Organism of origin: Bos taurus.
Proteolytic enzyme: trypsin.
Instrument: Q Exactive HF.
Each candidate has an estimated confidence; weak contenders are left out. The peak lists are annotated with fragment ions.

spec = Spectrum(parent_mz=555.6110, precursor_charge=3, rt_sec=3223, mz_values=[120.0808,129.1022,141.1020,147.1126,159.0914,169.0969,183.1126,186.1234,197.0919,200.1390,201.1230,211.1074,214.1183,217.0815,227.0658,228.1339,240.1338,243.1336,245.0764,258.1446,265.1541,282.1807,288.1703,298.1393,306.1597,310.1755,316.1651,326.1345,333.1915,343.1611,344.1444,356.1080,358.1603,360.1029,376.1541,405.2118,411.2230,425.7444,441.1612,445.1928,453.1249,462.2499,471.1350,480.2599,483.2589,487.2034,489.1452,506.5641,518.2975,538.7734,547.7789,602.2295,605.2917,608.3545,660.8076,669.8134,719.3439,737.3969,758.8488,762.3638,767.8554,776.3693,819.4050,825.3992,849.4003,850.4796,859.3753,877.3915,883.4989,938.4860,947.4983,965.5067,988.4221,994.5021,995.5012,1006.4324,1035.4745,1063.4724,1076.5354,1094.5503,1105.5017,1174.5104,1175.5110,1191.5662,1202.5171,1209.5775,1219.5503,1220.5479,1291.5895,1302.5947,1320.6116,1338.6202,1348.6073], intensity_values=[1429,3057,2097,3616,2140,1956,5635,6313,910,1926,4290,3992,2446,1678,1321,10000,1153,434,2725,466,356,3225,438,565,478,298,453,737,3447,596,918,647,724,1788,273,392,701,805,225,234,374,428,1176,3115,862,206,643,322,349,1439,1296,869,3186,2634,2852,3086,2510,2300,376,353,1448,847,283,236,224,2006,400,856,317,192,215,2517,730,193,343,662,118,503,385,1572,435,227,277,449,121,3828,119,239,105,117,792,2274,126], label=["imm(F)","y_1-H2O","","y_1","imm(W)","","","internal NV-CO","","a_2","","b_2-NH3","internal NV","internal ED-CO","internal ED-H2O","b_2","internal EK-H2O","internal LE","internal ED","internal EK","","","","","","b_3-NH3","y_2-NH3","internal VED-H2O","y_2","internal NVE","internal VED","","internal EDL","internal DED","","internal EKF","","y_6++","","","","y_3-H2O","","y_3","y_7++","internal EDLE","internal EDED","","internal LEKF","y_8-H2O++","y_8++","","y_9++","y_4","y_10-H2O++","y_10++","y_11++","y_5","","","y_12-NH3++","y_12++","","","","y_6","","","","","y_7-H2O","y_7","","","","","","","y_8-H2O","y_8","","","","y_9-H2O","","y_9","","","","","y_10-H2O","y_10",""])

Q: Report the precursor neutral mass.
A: (m/z − 1.00728) × 3 = 1663.811 Da.

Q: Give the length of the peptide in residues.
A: 13 residues.

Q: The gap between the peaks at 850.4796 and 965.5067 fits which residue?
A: The gap comes to 115.0271. The residue that fits is aspartate (D), residue mass 115.0269.

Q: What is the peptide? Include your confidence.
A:
1) LNVEDEDLEKFWK: confident, 99%

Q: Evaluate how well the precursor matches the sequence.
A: Calculated m/z: 555.6104; error: +1.1 ppm.

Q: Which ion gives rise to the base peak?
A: The ion b_2 accounts for m/z 228.1339: the first 2 residues (LN), charge 1+.

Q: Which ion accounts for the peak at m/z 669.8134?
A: Identity of m/z 669.8134: y_10++ - the last 10 residues (EDEDLEKFWK), charge 2+.

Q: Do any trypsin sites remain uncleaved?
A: The peptide has 1, after K10.